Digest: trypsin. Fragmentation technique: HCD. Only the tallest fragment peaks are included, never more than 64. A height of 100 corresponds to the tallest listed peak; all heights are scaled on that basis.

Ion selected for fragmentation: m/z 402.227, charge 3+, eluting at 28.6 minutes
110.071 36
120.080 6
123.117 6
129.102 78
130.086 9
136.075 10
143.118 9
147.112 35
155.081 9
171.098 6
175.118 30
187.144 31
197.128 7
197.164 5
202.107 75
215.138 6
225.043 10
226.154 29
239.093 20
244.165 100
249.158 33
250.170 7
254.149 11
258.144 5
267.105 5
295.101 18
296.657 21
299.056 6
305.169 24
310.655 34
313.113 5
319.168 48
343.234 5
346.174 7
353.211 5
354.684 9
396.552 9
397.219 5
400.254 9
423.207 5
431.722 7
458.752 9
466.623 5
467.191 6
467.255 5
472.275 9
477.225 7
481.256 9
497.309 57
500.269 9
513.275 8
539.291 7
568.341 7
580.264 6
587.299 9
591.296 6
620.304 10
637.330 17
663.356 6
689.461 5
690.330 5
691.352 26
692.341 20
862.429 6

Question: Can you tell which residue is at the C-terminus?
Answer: K, that is, lysine.

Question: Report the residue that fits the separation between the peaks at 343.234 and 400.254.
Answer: gap=57.020; residue=glycine (G); residue mass=57.021

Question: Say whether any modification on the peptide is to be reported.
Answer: No, nothing to report.

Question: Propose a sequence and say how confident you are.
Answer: KIEEHAPGVPK (prob. 99%)

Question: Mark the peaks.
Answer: y1 at 147.11, y2 at 244.17, y3 at 343.23, y4 at 400.25, y5 at 497.31, y5^2 at 249.16, y6 at 568.34, y7^2 at 353.21, b4 at 500.27, b5 at 637.33, b5^2 at 319.17, b6^2 at 354.68, b8 at 862.43, b8^2 at 431.72, b9^2 at 481.26, y1-18 at 129.10, y1-17 at 130.09, y2-18 at 226.15, b5-17 at 620.30, b5-17^2 at 310.66, b6-17^2 at 346.17, b8-17^2 at 423.21, a4 at 472.28, precursor-17^3 at 396.55, internal-PG at 155.08, internal-VP at 197.13, internal-PGV at 254.15, imm H at 110.07